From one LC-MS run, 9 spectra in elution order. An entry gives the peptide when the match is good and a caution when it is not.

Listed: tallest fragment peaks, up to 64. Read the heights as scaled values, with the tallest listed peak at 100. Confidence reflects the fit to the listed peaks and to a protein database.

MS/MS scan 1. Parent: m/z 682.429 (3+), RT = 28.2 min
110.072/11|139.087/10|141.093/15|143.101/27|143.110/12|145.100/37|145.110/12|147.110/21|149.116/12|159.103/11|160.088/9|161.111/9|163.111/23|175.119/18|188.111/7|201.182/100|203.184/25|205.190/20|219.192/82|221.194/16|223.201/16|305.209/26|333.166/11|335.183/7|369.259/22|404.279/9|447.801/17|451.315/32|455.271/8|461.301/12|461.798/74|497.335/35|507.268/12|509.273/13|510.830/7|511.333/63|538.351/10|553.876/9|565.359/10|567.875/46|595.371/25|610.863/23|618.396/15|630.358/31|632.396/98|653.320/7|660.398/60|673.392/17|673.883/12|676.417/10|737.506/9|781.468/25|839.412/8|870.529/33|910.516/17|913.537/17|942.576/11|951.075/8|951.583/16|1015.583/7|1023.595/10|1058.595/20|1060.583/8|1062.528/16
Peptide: (+304.21)-K(+304.21)GQVLEVSGSK(+304.21) with an M+1 precursor (fairly confident)
Cleavages seen: 8 of 10 | Neutral mass: 2044.265 Da (M+1 peak)
Fragment assignments:
110.072/11 = none|139.087/10 = none|141.093/15 = none|143.101/27 = none|143.110/12 = none|145.100/37 = none|145.110/12 = none|147.110/21 = none|149.116/12 = none|159.103/11 = none|160.088/9 = none|161.111/9 = none|163.111/23 = none|175.119/18 = none|188.111/7 = none|201.182/100 = none|203.184/25 = none|205.190/20 = none|219.192/82 = none|221.194/16 = none|223.201/16 = none|305.209/26 = whole tag|333.166/11 = none|335.183/7 = none|369.259/22 = b1++|404.279/9 = none|447.801/17 = none|451.315/32 = y1|455.271/8 = none|461.301/12 = none|461.798/74 = b3++|497.335/35 = none|507.268/12 = none|509.273/13 = none|510.830/7 = none|511.333/63 = b4++|538.351/10 = y2|553.876/9 = none|565.359/10 = none|567.875/46 = b5++|595.371/25 = y3|610.863/23 = none|618.396/15 = none|630.358/31 = none|632.396/98 = b6++|653.320/7 = none|660.398/60 = none|673.392/17 = none|673.883/12 = none|676.417/10 = precursor-NH3+++|737.506/9 = b1|781.468/25 = y5|839.412/8 = none|870.529/33 = none|910.516/17 = y6|913.537/17 = none|942.576/11 = none|951.075/8 = none|951.583/16 = none|1015.583/7 = none|1023.595/10 = y7|1058.595/20 = none|1060.583/8 = none|1062.528/16 = none

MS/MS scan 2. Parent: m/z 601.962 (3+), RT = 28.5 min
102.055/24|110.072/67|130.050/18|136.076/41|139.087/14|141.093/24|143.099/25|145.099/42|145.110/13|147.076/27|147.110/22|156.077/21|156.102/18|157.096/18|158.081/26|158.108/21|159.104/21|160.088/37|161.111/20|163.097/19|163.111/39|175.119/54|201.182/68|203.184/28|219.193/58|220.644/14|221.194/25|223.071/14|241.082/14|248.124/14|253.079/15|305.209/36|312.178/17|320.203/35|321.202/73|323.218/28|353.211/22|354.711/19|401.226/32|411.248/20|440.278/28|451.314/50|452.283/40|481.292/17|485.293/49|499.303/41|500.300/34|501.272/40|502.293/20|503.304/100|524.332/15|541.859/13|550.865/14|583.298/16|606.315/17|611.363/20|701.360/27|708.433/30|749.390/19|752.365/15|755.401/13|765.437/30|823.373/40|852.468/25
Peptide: (+304.21)-Q(-17.03)EYDESGPSIVHR (leaning)
Neutral mass: 1802.864 Da
Fragment assignments:
102.055/24 = immonium E|110.072/67 = immonium H|130.050/18 = none|136.076/41 = immonium Y|139.087/14 = none|141.093/24 = none|143.099/25 = none|145.099/42 = none|145.110/13 = none|147.076/27 = none|147.110/22 = none|156.077/21 = none|156.102/18 = none|157.096/18 = none|158.081/26 = none|158.108/21 = none|159.104/21 = none|160.088/37 = none|161.111/20 = none|163.097/19 = none|163.111/39 = none|175.119/54 = y1|201.182/68 = none|203.184/28 = none|219.193/58 = none|220.644/14 = none|221.194/25 = none|223.071/14 = none|241.082/14 = none|248.124/14 = none|253.079/15 = none|305.209/36 = none|312.178/17 = y2|320.203/35 = none|321.202/73 = none|323.218/28 = none|353.211/22 = none|354.711/19 = y6++|401.226/32 = none|411.248/20 = y3|440.278/28 = none|451.314/50 = none|452.283/40 = none|481.292/17 = none|485.293/49 = none|499.303/41 = none|500.300/34 = none|501.272/40 = none|502.293/20 = none|503.304/100 = none|524.332/15 = y4|541.859/13 = none|550.865/14 = none|583.298/16 = none|606.315/17 = none|611.363/20 = y5|701.360/27 = none|708.433/30 = none|749.390/19 = none|752.365/15 = none|755.401/13 = none|765.437/30 = y7|823.373/40 = b4|852.468/25 = y8

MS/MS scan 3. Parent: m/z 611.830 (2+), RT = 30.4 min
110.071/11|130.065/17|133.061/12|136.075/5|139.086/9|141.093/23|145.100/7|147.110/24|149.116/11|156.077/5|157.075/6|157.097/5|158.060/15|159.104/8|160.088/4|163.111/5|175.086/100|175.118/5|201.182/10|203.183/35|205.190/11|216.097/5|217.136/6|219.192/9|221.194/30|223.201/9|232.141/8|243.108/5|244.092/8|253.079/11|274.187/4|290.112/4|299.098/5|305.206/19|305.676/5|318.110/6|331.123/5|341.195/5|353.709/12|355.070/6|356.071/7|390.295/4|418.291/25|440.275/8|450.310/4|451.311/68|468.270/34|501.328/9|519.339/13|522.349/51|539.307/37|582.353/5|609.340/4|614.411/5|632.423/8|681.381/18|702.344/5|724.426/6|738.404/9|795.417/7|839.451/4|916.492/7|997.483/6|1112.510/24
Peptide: (+304.21)-ITITNDQN (doubtful)
Neutral mass: 1221.645 Da
Fragment assignments:
110.071/11 = none|130.065/17 = none|133.061/12 = y1|136.075/5 = none|139.086/9 = none|141.093/23 = none|145.100/7 = none|147.110/24 = none|149.116/11 = none|156.077/5 = none|157.075/6 = none|157.097/5 = none|158.060/15 = none|159.104/8 = none|160.088/4 = none|163.111/5 = none|175.086/100 = none|175.118/5 = none|201.182/10 = none|203.183/35 = none|205.190/11 = none|216.097/5 = none|217.136/6 = none|219.192/9 = none|221.194/30 = none|223.201/9 = none|232.141/8 = none|243.108/5 = y2-H2O|244.092/8 = y2-NH3|253.079/11 = none|274.187/4 = none|290.112/4 = none|299.098/5 = none|305.206/19 = none|305.676/5 = none|318.110/6 = none|331.123/5 = none|341.195/5 = none|353.709/12 = none|355.070/6 = none|356.071/7 = none|390.295/4 = a1|418.291/25 = b1|440.275/8 = none|450.310/4 = none|451.311/68 = none|468.270/34 = none|501.328/9 = b2-H2O|519.339/13 = b2|522.349/51 = none|539.307/37 = none|582.353/5 = none|609.340/4 = none|614.411/5 = b3-H2O|632.423/8 = b3|681.381/18 = none|702.344/5 = none|724.426/6 = none|738.404/9 = none|795.417/7 = none|839.451/4 = none|916.492/7 = none|997.483/6 = none|1112.510/24 = none

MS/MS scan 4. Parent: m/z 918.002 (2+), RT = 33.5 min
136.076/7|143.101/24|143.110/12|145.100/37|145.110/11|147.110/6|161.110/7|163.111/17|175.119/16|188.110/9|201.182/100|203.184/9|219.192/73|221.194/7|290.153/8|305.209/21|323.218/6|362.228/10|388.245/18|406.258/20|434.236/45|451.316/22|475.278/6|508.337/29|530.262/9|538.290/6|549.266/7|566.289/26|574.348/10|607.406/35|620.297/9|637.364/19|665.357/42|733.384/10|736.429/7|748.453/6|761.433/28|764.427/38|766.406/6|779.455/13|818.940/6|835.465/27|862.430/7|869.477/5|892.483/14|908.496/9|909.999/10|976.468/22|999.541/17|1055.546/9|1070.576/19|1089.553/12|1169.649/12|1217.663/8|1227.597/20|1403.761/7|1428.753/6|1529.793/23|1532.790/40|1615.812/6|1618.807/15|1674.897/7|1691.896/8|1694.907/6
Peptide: (+304.21)-TC(+57.02)VVAGYGDVGK(+304.21) with an M+1 precursor (confident)
Cleavages seen: 10 of 11 | Neutral mass: 1833.989 Da (M+1 peak)
Fragment assignments:
136.076/7 = immonium Y|143.101/24 = none|143.110/12 = none|145.100/37 = none|145.110/11 = none|147.110/6 = none|161.110/7 = none|163.111/17 = none|175.119/16 = none|188.110/9 = none|201.182/100 = none|203.184/9 = none|219.192/73 = none|221.194/7 = none|290.153/8 = none|305.209/21 = none|323.218/6 = none|362.228/10 = none|388.245/18 = none|406.258/20 = b1|434.236/45 = none|451.316/22 = y1|475.278/6 = none|508.337/29 = y2|530.262/9 = none|538.290/6 = a2|549.266/7 = none|566.289/26 = b2|574.348/10 = none|607.406/35 = y3|620.297/9 = none|637.364/19 = a3|665.357/42 = b3|733.384/10 = none|736.429/7 = a4|748.453/6 = none|761.433/28 = none|764.427/38 = b4|766.406/6 = none|779.455/13 = y5|818.940/6 = none|835.465/27 = b5|862.430/7 = none|869.477/5 = none|892.483/14 = b6|908.496/9 = precursor-H2O++|909.999/10 = none|976.468/22 = none|999.541/17 = y7|1055.546/9 = b7|1070.576/19 = y8|1089.553/12 = none|1169.649/12 = y9|1217.663/8 = none|1227.597/20 = b9|1403.761/7 = none|1428.753/6 = y11|1529.793/23 = none|1532.790/40 = none|1615.812/6 = none|1618.807/15 = none|1674.897/7 = none|1691.896/8 = none|1694.907/6 = none

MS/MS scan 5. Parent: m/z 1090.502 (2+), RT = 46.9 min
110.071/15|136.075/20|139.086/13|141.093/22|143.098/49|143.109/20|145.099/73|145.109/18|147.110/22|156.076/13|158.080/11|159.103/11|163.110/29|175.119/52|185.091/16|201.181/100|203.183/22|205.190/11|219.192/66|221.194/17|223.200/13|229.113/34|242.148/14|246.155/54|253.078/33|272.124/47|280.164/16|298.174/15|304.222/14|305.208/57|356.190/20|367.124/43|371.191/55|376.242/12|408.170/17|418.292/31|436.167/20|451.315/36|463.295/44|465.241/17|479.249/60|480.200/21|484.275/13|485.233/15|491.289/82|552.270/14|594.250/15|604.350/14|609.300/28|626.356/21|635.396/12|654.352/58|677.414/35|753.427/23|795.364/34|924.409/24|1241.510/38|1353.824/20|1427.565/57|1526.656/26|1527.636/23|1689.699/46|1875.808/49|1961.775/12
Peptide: (+304.21)-WYVGEGMEEGEFSEAR (confident)
Cleavages seen: 9 of 15 | Neutral mass: 2178.989 Da | Termini: one end was not made by the enzyme
Fragment assignments:
110.071/15 = none|136.075/20 = immonium Y|139.086/13 = none|141.093/22 = none|143.098/49 = none|143.109/20 = none|145.099/73 = none|145.109/18 = none|147.110/22 = none|156.076/13 = none|158.080/11 = none|159.103/11 = none|163.110/29 = none|175.119/52 = y1|185.091/16 = none|201.181/100 = none|203.183/22 = none|205.190/11 = none|219.192/66 = none|221.194/17 = none|223.200/13 = none|229.113/34 = none|242.148/14 = none|246.155/54 = y2|253.078/33 = none|272.124/47 = none|280.164/16 = none|298.174/15 = none|304.222/14 = none|305.208/57 = none|356.190/20 = none|367.124/43 = none|371.191/55 = none|376.242/12 = none|408.170/17 = none|418.292/31 = none|436.167/20 = none|451.315/36 = none|463.295/44 = a1|465.241/17 = none|479.249/60 = none|480.200/21 = none|484.275/13 = none|485.233/15 = none|491.289/82 = b1|552.270/14 = none|594.250/15 = none|604.350/14 = none|609.300/28 = y5|626.356/21 = a2|635.396/12 = none|654.352/58 = b2|677.414/35 = none|753.427/23 = b3|795.364/34 = y7|924.409/24 = y8|1241.510/38 = y11|1353.824/20 = none|1427.565/57 = y13|1526.656/26 = y14|1527.636/23 = none|1689.699/46 = y15|1875.808/49 = none|1961.775/12 = none

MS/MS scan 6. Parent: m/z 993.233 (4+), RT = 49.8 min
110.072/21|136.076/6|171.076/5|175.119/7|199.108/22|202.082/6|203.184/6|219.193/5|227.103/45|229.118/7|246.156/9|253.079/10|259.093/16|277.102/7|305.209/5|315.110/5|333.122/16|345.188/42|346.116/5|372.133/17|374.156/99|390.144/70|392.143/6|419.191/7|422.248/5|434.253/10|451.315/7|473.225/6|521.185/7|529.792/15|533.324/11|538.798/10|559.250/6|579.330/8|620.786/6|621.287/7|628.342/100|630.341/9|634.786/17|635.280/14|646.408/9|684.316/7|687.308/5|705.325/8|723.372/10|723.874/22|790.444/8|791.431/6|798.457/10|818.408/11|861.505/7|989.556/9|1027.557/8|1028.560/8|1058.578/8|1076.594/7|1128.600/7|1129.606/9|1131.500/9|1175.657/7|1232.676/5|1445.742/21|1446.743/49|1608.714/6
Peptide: (+304.21)-EVLGSAQSVGC(+57.02)TVEGQNPHDIIEGINDGSVEVPEE with an M+1 precursor (leaning); (+304.21)-EVLGSAQSVGC(+57.02)TVEGQN(+0.98)PHDIIEGINDGSVEVPEE (doubtful)
The extra dalton could be deamidation or an isotope peak.
Neutral mass: 3968.903 Da (M+1 peak)
Fragment assignments under the best match:
110.072/21 = immonium H|136.076/6 = none|171.076/5 = none|175.119/7 = none|199.108/22 = none|202.082/6 = none|203.184/6 = none|219.193/5 = none|227.103/45 = none|229.118/7 = none|246.156/9 = none|253.079/10 = none|259.093/16 = y2-H2O|277.102/7 = y2|305.209/5 = none|315.110/5 = none|333.122/16 = none|345.188/42 = none|346.116/5 = none|372.133/17 = none|374.156/99 = y3|390.144/70 = none|392.143/6 = none|419.191/7 = none|422.248/5 = none|434.253/10 = b1|451.315/7 = none|473.225/6 = y4|521.185/7 = none|529.792/15 = none|533.324/11 = b2|538.798/10 = none|559.250/6 = none|579.330/8 = none|620.786/6 = none|621.287/7 = none|628.342/100 = none|630.341/9 = none|634.786/17 = none|635.280/14 = none|646.408/9 = b3|684.316/7 = none|687.308/5 = none|705.325/8 = none|723.372/10 = none|723.874/22 = none|790.444/8 = none|791.431/6 = none|798.457/10 = none|818.408/11 = none|861.505/7 = b6|989.556/9 = b7|1027.557/8 = none|1028.560/8 = none|1058.578/8 = b8-H2O|1076.594/7 = b8|1128.600/7 = none|1129.606/9 = none|1131.500/9 = none|1175.657/7 = b9|1232.676/5 = b10|1445.742/21 = none|1446.743/49 = none|1608.714/6 = none

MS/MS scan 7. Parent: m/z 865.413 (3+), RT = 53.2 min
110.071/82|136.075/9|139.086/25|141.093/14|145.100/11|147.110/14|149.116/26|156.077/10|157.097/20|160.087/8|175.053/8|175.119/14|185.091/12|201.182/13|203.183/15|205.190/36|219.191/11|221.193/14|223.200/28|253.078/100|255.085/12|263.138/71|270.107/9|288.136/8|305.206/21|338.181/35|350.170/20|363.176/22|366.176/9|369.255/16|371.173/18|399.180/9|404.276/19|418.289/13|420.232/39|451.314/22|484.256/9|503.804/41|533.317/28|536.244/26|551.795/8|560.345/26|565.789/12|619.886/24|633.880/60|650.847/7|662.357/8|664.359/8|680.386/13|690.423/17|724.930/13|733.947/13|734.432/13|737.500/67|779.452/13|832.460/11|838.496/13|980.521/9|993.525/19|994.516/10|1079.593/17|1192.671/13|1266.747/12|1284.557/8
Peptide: (+304.21)-VEMITDHIGM(+15.99)VYSGMGPDYR with an M+3 precursor (doubtful); (+304.21)-VEMITDHIGMVYSGM(+15.99)GPDYR with an M+3 precursor (doubtful)
The fragments leave the site open.
Neutral mass: 2593.217 Da (M+3 peak)
Fragment assignments under the best match:
110.071/82 = immonium H|136.075/9 = immonium Y|139.086/25 = none|141.093/14 = none|145.100/11 = none|147.110/14 = none|149.116/26 = none|156.077/10 = none|157.097/20 = none|160.087/8 = none|175.053/8 = none|175.119/14 = y1|185.091/12 = none|201.182/13 = none|203.183/15 = none|205.190/36 = none|219.191/11 = none|221.193/14 = none|223.200/28 = none|253.078/100 = none|255.085/12 = none|263.138/71 = none|270.107/9 = none|288.136/8 = none|305.206/21 = none|338.181/35 = y2|350.170/20 = none|363.176/22 = none|366.176/9 = none|369.255/16 = none|371.173/18 = none|399.180/9 = none|404.276/19 = b1|418.289/13 = none|420.232/39 = none|451.314/22 = none|484.256/9 = none|503.804/41 = none|533.317/28 = b2|536.244/26 = none|551.795/8 = none|560.345/26 = none|565.789/12 = b7++|619.886/24 = none|633.880/60 = none|650.847/7 = b9++|662.357/8 = none|664.359/8 = b3|680.386/13 = none|690.423/17 = none|724.930/13 = none|733.947/13 = none|734.432/13 = none|737.500/67 = none|779.452/13 = none|832.460/11 = none|838.496/13 = none|980.521/9 = none|993.525/19 = b6|994.516/10 = none|1079.593/17 = none|1192.671/13 = none|1266.747/12 = none|1284.557/8 = y12-CH4SO

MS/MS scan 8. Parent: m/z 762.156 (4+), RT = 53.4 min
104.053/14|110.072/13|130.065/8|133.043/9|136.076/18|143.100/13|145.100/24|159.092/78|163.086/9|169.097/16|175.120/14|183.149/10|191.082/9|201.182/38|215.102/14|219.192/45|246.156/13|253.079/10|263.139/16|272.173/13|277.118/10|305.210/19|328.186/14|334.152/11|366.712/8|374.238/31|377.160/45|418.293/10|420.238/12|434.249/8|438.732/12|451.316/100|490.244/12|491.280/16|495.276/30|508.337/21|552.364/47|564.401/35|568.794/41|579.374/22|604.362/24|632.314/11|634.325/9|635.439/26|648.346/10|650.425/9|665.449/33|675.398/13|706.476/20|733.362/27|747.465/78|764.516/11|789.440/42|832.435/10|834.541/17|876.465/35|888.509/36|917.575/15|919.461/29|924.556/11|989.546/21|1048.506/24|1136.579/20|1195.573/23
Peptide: (+304.21)-DAIAGGVFN(+0.98)DLGSGSNIDLC(+57.02)VITK(+304.21) (doubtful); (+304.21)-DAIAGGVFNDLGSGSN(+0.98)IDLC(+57.02)VITK(+304.21) (doubtful); (+304.21)-DAIAGGVFNDLGSGSNIDLC(+57.02)VITK(+304.21) with an M+1 precursor (doubtful)
The extra dalton could be deamidation or an isotope peak.
Neutral mass: 3044.595 Da
Fragment assignments under the best match:
104.053/14 = none|110.072/13 = none|130.065/8 = none|133.043/9 = immonium C(cam)|136.076/18 = none|143.100/13 = none|145.100/24 = none|159.092/78 = none|163.086/9 = none|169.097/16 = none|175.120/14 = none|183.149/10 = none|191.082/9 = none|201.182/38 = none|215.102/14 = none|219.192/45 = none|246.156/13 = none|253.079/10 = none|263.139/16 = none|272.173/13 = none|277.118/10 = none|305.210/19 = whole tag|328.186/14 = none|334.152/11 = none|366.712/8 = none|374.238/31 = none|377.160/45 = none|418.293/10 = none|420.238/12 = b1|434.249/8 = none|438.732/12 = none|451.316/100 = y1|490.244/12 = none|491.280/16 = b2|495.276/30 = none|508.337/21 = none|552.364/47 = y2|564.401/35 = none|568.794/41 = none|579.374/22 = none|604.362/24 = b3|632.314/11 = none|634.325/9 = none|635.439/26 = none|648.346/10 = none|650.425/9 = none|665.449/33 = y3|675.398/13 = b4|706.476/20 = none|733.362/27 = none|747.465/78 = none|764.516/11 = y4|789.440/42 = b6|832.435/10 = none|834.541/17 = none|876.465/35 = none|888.509/36 = b7|917.575/15 = none|919.461/29 = none|924.556/11 = y5|989.546/21 = none|1048.506/24 = none|1136.579/20 = none|1195.573/23 = none

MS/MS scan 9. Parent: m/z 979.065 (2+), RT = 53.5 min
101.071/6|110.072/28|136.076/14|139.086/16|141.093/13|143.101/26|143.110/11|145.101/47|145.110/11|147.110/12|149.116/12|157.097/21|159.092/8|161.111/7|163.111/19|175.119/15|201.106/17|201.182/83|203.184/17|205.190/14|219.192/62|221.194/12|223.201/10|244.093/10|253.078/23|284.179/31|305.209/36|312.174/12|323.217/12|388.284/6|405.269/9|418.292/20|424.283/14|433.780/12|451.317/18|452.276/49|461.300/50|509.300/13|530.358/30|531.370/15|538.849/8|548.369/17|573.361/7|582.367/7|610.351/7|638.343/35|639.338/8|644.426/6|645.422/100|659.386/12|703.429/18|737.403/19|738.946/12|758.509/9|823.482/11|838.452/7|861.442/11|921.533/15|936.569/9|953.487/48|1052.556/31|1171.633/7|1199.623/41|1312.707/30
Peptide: (+304.21)-FGEVTDVFIPK(+304.21)P (confident)
Cleavages seen: 11 of 11 | Neutral mass: 1956.115 Da | Termini: one end was not made by the enzyme
Fragment assignments:
101.071/6 = none|110.072/28 = none|136.076/14 = none|139.086/16 = none|141.093/13 = none|143.101/26 = none|143.110/11 = none|145.101/47 = none|145.110/11 = none|147.110/12 = none|149.116/12 = none|157.097/21 = none|159.092/8 = none|161.111/7 = none|163.111/19 = none|175.119/15 = none|201.106/17 = none|201.182/83 = none|203.184/17 = none|205.190/14 = none|219.192/62 = none|221.194/12 = none|223.201/10 = none|244.093/10 = none|253.078/23 = none|284.179/31 = none|305.209/36 = none|312.174/12 = none|323.217/12 = none|388.284/6 = none|405.269/9 = none|418.292/20 = none|424.283/14 = a1|433.780/12 = none|451.317/18 = none|452.276/49 = b1|461.300/50 = none|509.300/13 = b2|530.358/30 = y2-H2O|531.370/15 = none|538.849/8 = none|548.369/17 = y2|573.361/7 = none|582.367/7 = none|610.351/7 = a3|638.343/35 = b3|639.338/8 = none|644.426/6 = none|645.422/100 = y3|659.386/12 = none|703.429/18 = none|737.403/19 = b4|738.946/12 = none|758.509/9 = y4|823.482/11 = none|838.452/7 = b5|861.442/11 = none|921.533/15 = b11++|936.569/9 = none|953.487/48 = b6|1052.556/31 = b7|1171.633/7 = a8|1199.623/41 = b8|1312.707/30 = b9

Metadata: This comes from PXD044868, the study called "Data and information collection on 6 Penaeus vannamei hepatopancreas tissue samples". Taxonomy: Penaeus vannamei. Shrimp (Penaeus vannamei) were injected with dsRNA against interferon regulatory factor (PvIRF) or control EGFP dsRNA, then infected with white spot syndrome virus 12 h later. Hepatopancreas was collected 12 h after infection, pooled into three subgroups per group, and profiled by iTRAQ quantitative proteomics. The sample: material: hepatopancreas; treatment: white spot syndrome virus infection; time: 12 h post infection. The proteins had been digested by trypsin. Mass spectrometer used: Q Exactive HF.